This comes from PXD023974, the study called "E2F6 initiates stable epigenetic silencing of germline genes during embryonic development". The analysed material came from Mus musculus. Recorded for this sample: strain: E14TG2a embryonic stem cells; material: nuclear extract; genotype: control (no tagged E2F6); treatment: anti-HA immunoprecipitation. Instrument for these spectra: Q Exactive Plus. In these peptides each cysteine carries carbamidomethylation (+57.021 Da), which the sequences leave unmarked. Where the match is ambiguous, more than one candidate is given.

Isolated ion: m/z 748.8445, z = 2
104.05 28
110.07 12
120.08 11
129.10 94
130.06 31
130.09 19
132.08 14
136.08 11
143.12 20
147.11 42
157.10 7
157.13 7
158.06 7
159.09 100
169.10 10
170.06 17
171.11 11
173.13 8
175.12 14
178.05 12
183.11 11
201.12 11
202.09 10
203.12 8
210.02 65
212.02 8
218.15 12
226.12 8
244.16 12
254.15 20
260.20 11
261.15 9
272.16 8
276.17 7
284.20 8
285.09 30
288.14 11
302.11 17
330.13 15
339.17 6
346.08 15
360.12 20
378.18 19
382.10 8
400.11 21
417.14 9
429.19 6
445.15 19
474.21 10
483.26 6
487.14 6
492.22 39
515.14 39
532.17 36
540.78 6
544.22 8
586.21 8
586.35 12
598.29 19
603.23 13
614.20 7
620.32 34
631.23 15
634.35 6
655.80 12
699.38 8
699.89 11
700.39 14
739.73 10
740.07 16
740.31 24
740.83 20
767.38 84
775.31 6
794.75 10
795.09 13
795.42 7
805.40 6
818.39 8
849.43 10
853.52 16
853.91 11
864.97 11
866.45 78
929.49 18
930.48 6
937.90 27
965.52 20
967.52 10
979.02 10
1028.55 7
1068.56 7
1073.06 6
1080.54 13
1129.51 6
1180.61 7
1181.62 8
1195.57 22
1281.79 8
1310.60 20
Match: WDDDVVFKNCAK
Match confidence: 0.99
Formula: C66H97N17O21S | Calculated mass: 1495.6766 Da | Precursor error: -1.4 ppm | Backbone bonds with an ion: 11 of 11 | Observed mass: 1495.674 Da | Order taken from the database: none
Marked peaks: 159.09 -> Imm-W; 129.10 -> y(1)-H2O; 767.38 -> y(6); 866.45 -> y(7); 147.11 -> y(1); 492.22 -> y(4); 532.17 -> b(4); 620.32 -> y(5); 1195.57 -> y(10); 1310.60 -> y(11); 965.52 -> y(8); 130.09 -> y(1)-NH3; 378.18 -> y(3); 598.29 -> y(10)++; 445.15 -> int. DDDV; 302.11 -> b(2); 330.13 -> int. DDV; 631.23 -> b(5); 346.08 -> int. DDD; 1080.54 -> y(9); 603.23 -> a(5); 218.15 -> y(2); 655.80 -> y(11)++; 201.12 -> y(2)-NH3; 120.08 -> Imm-F; 474.21 -> y(4)-H2O; 417.14 -> b(3); 483.26 -> y(8)++; 540.78 -> y(9)++; 429.19 -> int. DDVV